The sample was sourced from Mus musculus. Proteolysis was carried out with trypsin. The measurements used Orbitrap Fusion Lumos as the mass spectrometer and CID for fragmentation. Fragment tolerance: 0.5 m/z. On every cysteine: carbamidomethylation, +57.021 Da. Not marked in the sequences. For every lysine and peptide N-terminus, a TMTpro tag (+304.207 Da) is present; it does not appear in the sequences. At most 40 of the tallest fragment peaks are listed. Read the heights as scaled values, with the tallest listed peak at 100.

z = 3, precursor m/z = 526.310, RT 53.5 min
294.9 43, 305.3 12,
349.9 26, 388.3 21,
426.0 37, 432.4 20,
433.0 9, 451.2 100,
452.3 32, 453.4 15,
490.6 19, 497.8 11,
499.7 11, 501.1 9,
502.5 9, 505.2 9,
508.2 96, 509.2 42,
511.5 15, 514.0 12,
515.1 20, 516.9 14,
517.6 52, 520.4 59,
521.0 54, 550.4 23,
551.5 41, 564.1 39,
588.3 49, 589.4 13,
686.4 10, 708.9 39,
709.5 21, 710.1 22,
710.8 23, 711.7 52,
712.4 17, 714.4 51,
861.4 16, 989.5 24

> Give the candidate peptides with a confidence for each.
FVYFQHK
Reliability: 0.98
Other contenders: none close

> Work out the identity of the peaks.
  451.2 y1
  588.3 y2
  294.9 y2(2+)
  432.4 y4(2+)
  514.0 y5(2+)
  551.5 b2
  714.4 b3
  861.4 b4
  989.5 b5
  564.1 b6(2+)
  686.4 a3
  520.4 precursor-H2O(3+)
  589.4 y2 isotope